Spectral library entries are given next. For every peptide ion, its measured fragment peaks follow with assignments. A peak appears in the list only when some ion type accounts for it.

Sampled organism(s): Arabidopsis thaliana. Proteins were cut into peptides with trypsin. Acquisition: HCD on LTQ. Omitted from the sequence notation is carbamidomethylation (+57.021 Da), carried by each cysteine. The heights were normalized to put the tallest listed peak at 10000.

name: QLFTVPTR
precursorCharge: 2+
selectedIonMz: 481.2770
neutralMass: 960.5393
x: [120.081, 169.133, 175.119, 197.128, 214.155, 224.139, 242.149, 356.193, 373.219, 573.335, 720.402]
int: [10000, 1136, 2493, 3350, 3369, 2939, 922, 968, 5825, 3806, 5996]
assignment: ["immonium F", "int. VP-CO", "y1", "int. VP", "a2", "b2-H2O", "b2", "y3-NH3", "y3", "y5", "y6"]
Confidence: highly likely

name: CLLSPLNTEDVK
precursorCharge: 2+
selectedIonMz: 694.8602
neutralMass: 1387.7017
x: [129.102, 130.086, 133.043, 147.112, 173.128, 183.112, 201.123, 246.126, 246.180, 274.121, 387.205, 705.340, 915.476, 1002.508, 1115.594]
int: [1488, 576, 1322, 1072, 765, 1096, 993, 10000, 740, 6045, 2644, 703, 3538, 2808, 2118]
assignment: ["y1-H2O", "y1-NH3", "a1", "y1", "int. LS-CO", "int. LS-H2O", "int. LS", "a2", "y2", "b2", "b3", "y6", "y8", "y9", "y10"]
Confidence: almost certain

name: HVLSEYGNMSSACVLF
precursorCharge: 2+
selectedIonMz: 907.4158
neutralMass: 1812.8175
x: [104.053, 110.071, 120.081, 133.043, 136.075, 166.086, 185.165, 209.139, 213.159, 232.110, 237.134, 260.106, 279.170, 332.207, 350.218, 373.189, 450.713, 516.234, 550.744, 559.750, 566.293, 594.259, 629.779, 729.355, 786.377, 900.419, 1031.458, 1118.493, 1187.517, 1258.547, 1276.561, 1436.590, 1535.662]
int: [5259, 2822, 3494, 7251, 2930, 3657, 3162, 2050, 3818, 3621, 4131, 4937, 10000, 1919, 2308, 2522, 1897, 6816, 1870, 3279, 2717, 2837, 3972, 3171, 1553, 7363, 5278, 2876, 1719, 1622, 3254, 2810, 1923]
assignment: ["immonium M", "immonium H", "immonium F", "immonium C(cam)", "immonium Y", "y1", "int. VL-CO", "a2", "int. VL", "int. CV-CO", "b2", "int. CV", "y2", "b3-H2O", "b3", "int. CVL", "b8++", "b9++", "b10-H2O++", "b10++", "b5", "b11-H2O++", "b12-H2O++", "b6", "b7", "b8", "b9", "b10", "b11-H2O", "b12-H2O", "b12", "b13", "b14"]
Confidence: almost certain